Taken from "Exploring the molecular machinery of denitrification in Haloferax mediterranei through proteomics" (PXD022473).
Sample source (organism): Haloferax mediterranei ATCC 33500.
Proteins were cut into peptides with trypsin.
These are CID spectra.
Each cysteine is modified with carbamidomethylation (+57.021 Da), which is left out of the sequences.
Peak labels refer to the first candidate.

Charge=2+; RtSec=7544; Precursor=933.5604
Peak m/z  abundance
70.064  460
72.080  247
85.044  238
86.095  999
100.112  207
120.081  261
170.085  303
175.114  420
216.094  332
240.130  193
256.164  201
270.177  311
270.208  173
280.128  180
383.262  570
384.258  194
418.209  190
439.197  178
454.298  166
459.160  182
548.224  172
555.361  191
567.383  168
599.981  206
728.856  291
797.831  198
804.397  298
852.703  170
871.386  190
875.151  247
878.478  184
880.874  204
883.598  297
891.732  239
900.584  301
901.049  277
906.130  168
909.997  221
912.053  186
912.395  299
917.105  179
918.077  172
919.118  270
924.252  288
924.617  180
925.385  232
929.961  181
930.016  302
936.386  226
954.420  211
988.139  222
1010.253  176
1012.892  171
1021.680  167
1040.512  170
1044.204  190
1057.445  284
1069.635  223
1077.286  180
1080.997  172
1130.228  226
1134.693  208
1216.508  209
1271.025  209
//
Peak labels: 86.095 (immonium L/I); 383.262 (b(3)); 70.064 (immonium P); 175.114 (y(1)); 270.177 (b(2)); 72.080 (immonium V); 1069.635 (y(10)); 555.361 (y(5)); 567.383 (b(5)); 454.298 (b(4))
Matches:
- (carb)-LLLALTEADLSKPAVLR (0.40)
- other (0.60)
Precursor neutral mass: 1865.106 Da